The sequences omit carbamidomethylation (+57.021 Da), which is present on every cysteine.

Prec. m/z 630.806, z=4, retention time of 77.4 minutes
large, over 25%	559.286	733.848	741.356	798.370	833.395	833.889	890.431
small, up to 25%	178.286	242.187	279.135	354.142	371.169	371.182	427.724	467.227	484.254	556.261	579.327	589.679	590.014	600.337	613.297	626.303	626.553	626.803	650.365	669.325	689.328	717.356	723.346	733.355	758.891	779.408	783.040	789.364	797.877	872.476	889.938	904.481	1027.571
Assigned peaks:
y5	689.328
y10²⁺	669.325
y11²⁺	733.848
y12²⁺	798.370
y13²⁺	833.889
y13³⁺	556.261
y14²⁺	890.431
y17³⁺	717.356
b3	371.169
b4	484.254
b5	613.297
b6	741.356
y12-H2O²⁺	789.364
b3-NH3	354.142
b4-NH3	467.227
b6-H2O	723.346
p-H2O⁴⁺	626.303
p-NH3⁴⁺	626.553
int. LK	242.187
p-NH3⁴⁺+i	626.803
Potential peptides:
* QNQLEQLAEQ(+0.98)YDELKHEFEK (prob. 0.80)
* QNQLEQLAEQYDELKHEFEK at M+1 (prob. 0.05)
Protein match: DNA-directed RNA polymerase subunit beta (rpoB, P0A8V4); Organism: Escherichia coli

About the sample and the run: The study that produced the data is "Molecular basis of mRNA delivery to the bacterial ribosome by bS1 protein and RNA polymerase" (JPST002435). Taxon: Escherichia coli. Experimental condition: fraction: peptide SEC fraction 8. Digested with trypsin. Instrument and fragmentation method: Orbitrap Fusion Lumos, HCD.